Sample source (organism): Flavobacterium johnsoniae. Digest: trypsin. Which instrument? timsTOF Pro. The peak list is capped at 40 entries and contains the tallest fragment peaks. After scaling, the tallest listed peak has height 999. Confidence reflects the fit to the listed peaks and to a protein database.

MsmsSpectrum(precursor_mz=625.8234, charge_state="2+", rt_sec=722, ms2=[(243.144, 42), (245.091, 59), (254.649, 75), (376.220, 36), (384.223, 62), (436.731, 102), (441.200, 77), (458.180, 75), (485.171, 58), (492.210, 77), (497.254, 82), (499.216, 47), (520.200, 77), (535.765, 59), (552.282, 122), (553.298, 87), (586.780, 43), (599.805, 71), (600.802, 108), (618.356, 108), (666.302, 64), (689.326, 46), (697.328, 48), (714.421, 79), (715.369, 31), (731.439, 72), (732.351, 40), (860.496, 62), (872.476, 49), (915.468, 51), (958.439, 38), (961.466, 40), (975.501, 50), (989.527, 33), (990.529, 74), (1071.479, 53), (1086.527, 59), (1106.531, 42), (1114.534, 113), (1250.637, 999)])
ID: FNEELNKTQK, 0.99
Modified residues: none | Chemical formula: C54H87N15O19 | Calculated monoisotopic mass: 1249.6303 Da | Backbone bonds with an ion: 6 of 9 | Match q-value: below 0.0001 | Taxon: Flavobacterium johnsoniae | Precursor neutral mass: 1249.632 Da | Order not shown by the fragments: N6-K7, T8-K10
Identified fragments: 245.091 = b2-NH3, 376.220 = y3, 492.210 = a4, 520.200 = b4, 552.282 = y9++, 618.356 = y5, 714.421 = y6-NH3, 731.439 = y6, 860.496 = y7, 989.527 = y8, 1086.527 = b9-H2O, 1250.637 = p